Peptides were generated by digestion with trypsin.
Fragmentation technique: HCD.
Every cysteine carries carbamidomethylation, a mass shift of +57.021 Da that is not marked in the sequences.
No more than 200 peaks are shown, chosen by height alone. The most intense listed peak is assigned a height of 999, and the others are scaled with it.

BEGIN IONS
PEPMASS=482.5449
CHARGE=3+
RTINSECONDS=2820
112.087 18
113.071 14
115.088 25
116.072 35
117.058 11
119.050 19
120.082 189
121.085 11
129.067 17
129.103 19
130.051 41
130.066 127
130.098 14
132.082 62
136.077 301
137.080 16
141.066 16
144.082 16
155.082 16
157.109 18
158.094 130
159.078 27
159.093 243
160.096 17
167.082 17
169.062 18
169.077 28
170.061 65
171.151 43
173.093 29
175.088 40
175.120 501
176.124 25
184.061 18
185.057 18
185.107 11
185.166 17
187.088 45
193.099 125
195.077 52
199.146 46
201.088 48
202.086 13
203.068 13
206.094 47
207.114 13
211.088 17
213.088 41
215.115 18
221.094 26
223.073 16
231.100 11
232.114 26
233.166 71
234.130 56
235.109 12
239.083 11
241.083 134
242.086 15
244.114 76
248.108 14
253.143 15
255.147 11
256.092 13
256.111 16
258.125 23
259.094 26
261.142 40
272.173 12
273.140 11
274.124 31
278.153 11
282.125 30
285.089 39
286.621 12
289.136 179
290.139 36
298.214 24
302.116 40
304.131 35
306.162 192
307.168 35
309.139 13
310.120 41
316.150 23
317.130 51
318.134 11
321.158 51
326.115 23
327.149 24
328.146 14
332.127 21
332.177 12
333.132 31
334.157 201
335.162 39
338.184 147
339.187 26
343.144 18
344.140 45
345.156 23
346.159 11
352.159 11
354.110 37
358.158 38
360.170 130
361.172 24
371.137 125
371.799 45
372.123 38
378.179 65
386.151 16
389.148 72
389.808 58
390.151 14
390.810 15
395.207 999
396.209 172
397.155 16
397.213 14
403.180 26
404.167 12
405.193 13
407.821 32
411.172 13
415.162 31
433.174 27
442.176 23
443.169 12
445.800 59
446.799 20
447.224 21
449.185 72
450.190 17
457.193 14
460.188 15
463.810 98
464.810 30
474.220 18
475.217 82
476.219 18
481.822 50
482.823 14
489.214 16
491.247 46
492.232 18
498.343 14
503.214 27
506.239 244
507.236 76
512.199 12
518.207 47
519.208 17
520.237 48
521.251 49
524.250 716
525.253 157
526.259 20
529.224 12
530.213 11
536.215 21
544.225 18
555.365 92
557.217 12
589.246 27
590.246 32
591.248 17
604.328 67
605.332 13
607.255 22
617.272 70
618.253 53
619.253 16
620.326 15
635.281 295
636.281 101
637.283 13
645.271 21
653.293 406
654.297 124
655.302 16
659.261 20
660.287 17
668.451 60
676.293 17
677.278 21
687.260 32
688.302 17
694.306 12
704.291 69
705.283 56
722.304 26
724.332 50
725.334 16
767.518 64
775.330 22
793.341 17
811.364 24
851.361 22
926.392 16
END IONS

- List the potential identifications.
  WFWDSAEEGYR
Confidence: secure
Other candidates: nothing close

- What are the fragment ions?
  m/z 175.120: y1
m/z 338.184: y2
m/z 395.207: y3
m/z 524.250: y4
m/z 653.293: y5
m/z 327.149: y5^2
m/z 724.332: y6
m/z 811.364: y7
m/z 926.392: y8
m/z 334.157: b2
m/z 520.237: b3
m/z 722.304: b5
m/z 793.341: b6
m/z 157.109: y1-H2O
m/z 158.094: y1-NH3
m/z 321.158: y2-NH3
m/z 378.179: y3-NH3
m/z 506.239: y4-H2O
m/z 635.281: y5-H2O
m/z 316.150: b2-H2O
m/z 704.291: b5-H2O
m/z 775.330: b6-H2O
m/z 306.162: a2
m/z 694.306: a5
m/z 141.066: internal-SA-H2O
m/z 159.078: internal-SA
m/z 173.093: internal-AE-CO
m/z 185.057: internal-DS-H2O
m/z 193.099: internal-GY-CO
m/z 201.088: internal-AE
m/z 203.068: internal-DS
m/z 221.094: internal-GY
m/z 231.100: internal-EE-CO
m/z 241.083: internal-EE-H2O
m/z 259.094: internal-EE
m/z 302.116: internal-WD
m/z 371.137: internal-WDS-H2O
m/z 389.148: internal-WDS
m/z 449.185: internal-FWD
m/z 460.188: internal-WDSA
m/z 536.215: internal-FWDS
m/z 112.087: immonium R-NH3
m/z 120.082: immonium F
m/z 136.077: immonium Y
m/z 159.093: immonium W
m/z 121.085: immonium F iso1
m/z 137.080: immonium Y iso1
m/z 160.096: immonium W iso1
m/z 176.124: y1 iso1
m/z 242.086: internal-EE-H2O iso1
m/z 307.168: a2 iso1
m/z 335.162: b2 iso1
m/z 339.187: y2 iso1
m/z 390.151: internal-WDS iso1
m/z 396.209: y3 iso1
m/z 397.213: y3 iso2
m/z 450.190: internal-FWD iso1
m/z 525.253: y4 iso1
m/z 526.259: y4 iso2
m/z 636.281: y5-H2O iso1
m/z 637.283: y5-H2O iso2
m/z 654.297: y5 iso1
m/z 655.302: y5 iso2
m/z 725.334: y6 iso1

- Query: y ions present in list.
  y1, y2, y3, y4, y5, y6, y7 and y8.

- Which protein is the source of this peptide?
  1-aminocyclopropane-1-carboxylate synthase-like protein 1 (ACCS, Q96QU6), residues 72 to 82.

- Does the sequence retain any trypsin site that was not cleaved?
  No missed sites.